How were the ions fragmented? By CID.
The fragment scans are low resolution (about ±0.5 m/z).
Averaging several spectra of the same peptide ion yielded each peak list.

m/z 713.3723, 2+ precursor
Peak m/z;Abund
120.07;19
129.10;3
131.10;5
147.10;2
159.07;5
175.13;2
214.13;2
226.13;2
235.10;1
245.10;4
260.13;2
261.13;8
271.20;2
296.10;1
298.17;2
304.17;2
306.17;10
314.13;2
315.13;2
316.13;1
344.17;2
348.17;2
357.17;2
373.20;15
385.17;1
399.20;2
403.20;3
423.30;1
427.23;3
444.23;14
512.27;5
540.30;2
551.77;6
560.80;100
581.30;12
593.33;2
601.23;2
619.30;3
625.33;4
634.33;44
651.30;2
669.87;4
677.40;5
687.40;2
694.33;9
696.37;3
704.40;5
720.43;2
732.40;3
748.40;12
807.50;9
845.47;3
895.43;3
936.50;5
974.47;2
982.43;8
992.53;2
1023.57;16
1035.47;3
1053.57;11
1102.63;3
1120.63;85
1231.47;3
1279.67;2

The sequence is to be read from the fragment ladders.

Precursor (2+) at m/z 713.3723: neutral mass 1424.730 Da.

The y series goes from the C-terminus, and its starting value is water plus a proton (19.018):
y1 147.10: +128.08 = K/Q
y3 373.20: +226.10 = a gap that could be E + P, or L/I + L/I
y4 444.23: +71.03 = A
y5 581.30: +137.07 = H
y6 694.33: +113.03 = L/I
y7 807.50: +113.17 = L/I
y8 936.50: +129.00 = E
y9 1023.57: +87.07 = S
y10 1120.63: +97.06 = P
From the last y ion to the intact peptide (MH+): 305.11 = a stretch of undetermined residues

b series, read from the N-terminus, starting from a proton (1.007):
b2 159.07: +158.06 = a gap that could be A + S, or G + T
b3 306.17: +147.10 = F
b4 403.20: +97.03 = P
b6 619.30: +216.10 = a gap that could be C + L/I, or D + T, or E + S
b7 732.40: +113.10 = L/I
b8 845.47: +113.07 = L/I
b9 982.43: +136.96 = H
b10 1053.57: +71.14 = A
b12 1279.67: +226.10 = a gap that could be E + P, or L/I + L/I
Spacing between the final b ion and MH+ minus water: 128.06 = K/Q

That gives <158.06>FPSELLHA<226.10>(K/Q); these steps do not settle the rest. L = Leu or Ile.

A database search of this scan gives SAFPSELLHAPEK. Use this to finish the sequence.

158.06 Da is SA, whose residues add up to 158.069.
226.10 Da is PE, whose residues add up to 226.095.
Its calculated mass is 1424.730 Da, and the precursor gives 1424.730.

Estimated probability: 0.99
Annotated peaks: 120.07 [immonium F], 129.10 [y(1)-H2O], 131.10 [a(2)], 147.10 [y(1)], 159.07 [b(2)], 306.17 [b(3)], 373.20 [y(3)], 385.17 [b(4)-H2O], 403.20 [b(4)], 427.23 [y(4)-NH3], 444.23 [y(4)], 512.27 [y(9)^2+], 551.77 [y(10)-H2O^2+], 560.80 [y(10)^2+], 581.30 [y(5)], 601.23 [b(6)-H2O], 619.30 [b(6)], 625.33 [y(11)-H2O^2+], 634.33 [y(11)^2+], 669.87 [y(12)^2+], 677.40 [y(6)-NH3], 694.33 [y(6)], 732.40 [b(7)], 807.50 [y(7)], 845.47 [b(8)], 936.50 [y(8)], 982.43 [b(9)], 1023.57 [y(9)], 1035.47 [b(10)-H2O], 1053.57 [b(10)], 1102.63 [y(10)-H2O], 1120.63 [y(10)], 1279.67 [b(12)]